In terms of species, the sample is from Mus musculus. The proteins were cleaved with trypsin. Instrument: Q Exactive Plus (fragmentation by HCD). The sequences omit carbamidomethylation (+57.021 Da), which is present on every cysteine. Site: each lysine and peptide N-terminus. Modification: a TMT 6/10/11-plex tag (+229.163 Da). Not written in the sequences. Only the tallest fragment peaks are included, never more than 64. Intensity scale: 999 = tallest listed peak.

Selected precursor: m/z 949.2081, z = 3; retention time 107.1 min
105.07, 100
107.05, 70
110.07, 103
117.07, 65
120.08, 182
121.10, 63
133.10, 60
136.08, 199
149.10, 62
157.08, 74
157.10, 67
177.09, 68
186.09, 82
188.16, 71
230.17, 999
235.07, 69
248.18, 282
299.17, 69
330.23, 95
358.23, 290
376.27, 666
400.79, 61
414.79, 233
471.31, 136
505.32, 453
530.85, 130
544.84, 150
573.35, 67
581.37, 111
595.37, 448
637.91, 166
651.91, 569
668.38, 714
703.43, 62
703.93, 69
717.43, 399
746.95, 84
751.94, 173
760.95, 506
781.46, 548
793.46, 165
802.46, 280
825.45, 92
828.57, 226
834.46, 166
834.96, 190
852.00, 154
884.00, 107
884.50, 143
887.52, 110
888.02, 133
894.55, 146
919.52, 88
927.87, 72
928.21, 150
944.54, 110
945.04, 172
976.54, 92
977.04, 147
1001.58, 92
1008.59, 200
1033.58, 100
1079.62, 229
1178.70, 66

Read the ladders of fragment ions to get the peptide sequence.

The precursor's neutral mass is 2844.602 Da, given m/z 949.2081 and charge 3+.

y series, C-terminal residue first, counted from water plus a proton (19.018):
y1 376.27: +357.25 = K(+229.16)
y2 505.32: +129.05 = E
y3 668.38: +163.06 = Y
y4 781.46: +113.08 = L/I
y5 894.55: +113.09 = L/I
y6 1008.59: +114.04 = N
y7 1079.62: +71.03 = A
y8 1178.70: +99.08 = V
Step from the last y ion to MH+: 1666.91 = residues not identified by this step

b series, read from the N-terminus, starting from a proton (1.007):
b1 358.23: +357.22 = Q with the terminal +229.16
b2 471.31: +113.08 = L/I
b3 828.57: +357.26 = K(+229.16)

The complement of y 1178.70 lies 839.35 from b 828.57: residues not identified by this step

That gives QLK[839.35]VANLLYEK; these steps do not settle the rest. L stands for leucine or isoleucine, which have the same mass.

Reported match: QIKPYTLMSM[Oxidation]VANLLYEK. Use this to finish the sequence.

PYTLMSM[Oxidation] accounts for the 839.35 gap (calc. 839.356).
Peptide mass: 2844.610 Da (calculated).

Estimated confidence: 0.98
Assignments: imm(Y) (136.08), internal-AN (186.09), tag ion (230.17), internal-SM[Oxidation] (235.07), internal-ANL (299.17), a1 (330.23), b1 (358.23), y1 (376.27), b3++ (414.79), b2 (471.31), y2 (505.32), b5++ (544.84), b6++ (595.37), b7++ (651.91), y3 (668.38), b8++ (717.43), b9-H2O++ (751.94), b9++ (760.95), y4 (781.46), b10-H2O++ (825.45), b3 (828.57), b10++ (834.46), b10++ M+1 (834.96), b11++ (884.00), b11++ M+1 (884.50), y5 (894.55), b12++ (919.52), prec-CH4SO+++ (927.87), prec-CH4SO+++ M+1 (928.21), b13++ (976.54), b13++ M+1 (977.04), y6 (1008.59), y7 (1079.62), y8 (1178.70)